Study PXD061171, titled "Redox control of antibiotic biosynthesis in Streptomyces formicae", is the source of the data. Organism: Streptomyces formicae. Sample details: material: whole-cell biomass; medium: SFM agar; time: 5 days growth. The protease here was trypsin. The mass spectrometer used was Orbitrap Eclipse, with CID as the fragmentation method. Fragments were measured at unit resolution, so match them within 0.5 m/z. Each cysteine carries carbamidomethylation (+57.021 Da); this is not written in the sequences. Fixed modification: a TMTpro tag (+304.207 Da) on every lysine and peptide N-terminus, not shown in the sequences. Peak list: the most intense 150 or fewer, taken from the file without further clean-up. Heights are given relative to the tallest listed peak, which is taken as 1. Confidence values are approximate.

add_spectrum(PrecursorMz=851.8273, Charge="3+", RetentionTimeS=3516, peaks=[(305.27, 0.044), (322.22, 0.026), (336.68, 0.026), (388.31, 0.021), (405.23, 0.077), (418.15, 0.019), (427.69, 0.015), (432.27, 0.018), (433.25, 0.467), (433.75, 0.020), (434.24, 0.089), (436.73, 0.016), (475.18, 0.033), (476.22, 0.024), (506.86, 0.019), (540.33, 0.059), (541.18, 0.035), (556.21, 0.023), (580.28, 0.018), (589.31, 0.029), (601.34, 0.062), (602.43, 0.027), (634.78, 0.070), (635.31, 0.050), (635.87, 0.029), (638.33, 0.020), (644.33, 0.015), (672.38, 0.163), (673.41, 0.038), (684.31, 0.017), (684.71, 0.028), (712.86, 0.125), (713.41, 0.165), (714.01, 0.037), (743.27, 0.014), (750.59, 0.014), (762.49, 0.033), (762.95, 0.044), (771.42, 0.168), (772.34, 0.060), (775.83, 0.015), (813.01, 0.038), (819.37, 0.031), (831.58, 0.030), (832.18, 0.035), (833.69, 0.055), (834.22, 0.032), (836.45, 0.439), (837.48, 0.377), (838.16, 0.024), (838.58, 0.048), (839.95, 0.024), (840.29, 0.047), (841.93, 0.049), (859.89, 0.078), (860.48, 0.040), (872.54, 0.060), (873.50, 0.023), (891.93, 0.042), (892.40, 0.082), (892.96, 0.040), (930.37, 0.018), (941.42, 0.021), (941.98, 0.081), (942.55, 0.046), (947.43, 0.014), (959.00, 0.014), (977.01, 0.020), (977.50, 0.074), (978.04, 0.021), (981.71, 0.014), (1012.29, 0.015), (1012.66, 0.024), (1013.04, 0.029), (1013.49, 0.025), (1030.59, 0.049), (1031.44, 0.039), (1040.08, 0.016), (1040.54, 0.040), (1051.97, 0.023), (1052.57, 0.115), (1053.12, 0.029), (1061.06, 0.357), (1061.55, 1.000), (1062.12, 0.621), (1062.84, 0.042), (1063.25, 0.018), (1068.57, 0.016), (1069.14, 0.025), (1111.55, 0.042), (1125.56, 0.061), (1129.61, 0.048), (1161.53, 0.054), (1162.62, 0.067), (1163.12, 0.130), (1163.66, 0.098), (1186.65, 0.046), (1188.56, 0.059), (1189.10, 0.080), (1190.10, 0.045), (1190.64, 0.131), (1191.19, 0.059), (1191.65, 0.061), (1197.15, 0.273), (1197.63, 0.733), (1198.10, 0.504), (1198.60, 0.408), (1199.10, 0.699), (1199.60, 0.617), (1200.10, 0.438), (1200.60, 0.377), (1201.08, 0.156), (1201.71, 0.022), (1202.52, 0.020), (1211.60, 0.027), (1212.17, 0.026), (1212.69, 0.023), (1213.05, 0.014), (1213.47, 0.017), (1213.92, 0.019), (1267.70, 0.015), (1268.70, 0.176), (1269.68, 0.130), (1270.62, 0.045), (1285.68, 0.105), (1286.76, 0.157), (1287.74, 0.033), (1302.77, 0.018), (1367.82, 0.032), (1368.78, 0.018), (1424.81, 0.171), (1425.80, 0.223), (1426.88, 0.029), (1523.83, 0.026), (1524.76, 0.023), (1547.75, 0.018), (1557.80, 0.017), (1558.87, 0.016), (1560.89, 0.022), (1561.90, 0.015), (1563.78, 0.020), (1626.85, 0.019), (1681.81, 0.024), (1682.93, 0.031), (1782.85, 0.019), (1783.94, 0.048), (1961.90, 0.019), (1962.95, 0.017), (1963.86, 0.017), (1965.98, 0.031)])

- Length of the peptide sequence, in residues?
  20 amino acid residues.

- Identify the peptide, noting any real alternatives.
  1. QPAAVTGTVGVKPTYGGVSR (prob. 99%)

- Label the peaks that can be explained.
    475.18 y5
  638.33 y6
  836.45 y8
  1268.70 y9
  1367.82 y10
  1424.81 y11
  713.41 y11 2+
  1523.83 y12
  762.49 y12 2+
  813.01 y13 2+
  892.40 y15 2+
  941.98 y16 2+
  977.01 y17 2+
  1061.55 y19 2+
  433.25 b1
  601.34 b3
  672.38 b4
  771.42 b5
  872.54 b6
  1030.59 b8
  1129.61 b9
  1186.65 b10
  1285.68 b11
  1190.64 b19 2+
  819.37 y8-NH3
  1013.49 b8-NH3
  405.23 a1
  1052.57 y19-NH3 2+ or y19-H2O 2+
  602.43 b3 M+1
  673.41 b4 M+1
  772.34 b5 M+1
  873.50 b6 M+1
  1031.44 b8 M+1
  1269.68 y9 M+1
  1368.78 y10 M+1
  1524.76 y12 M+1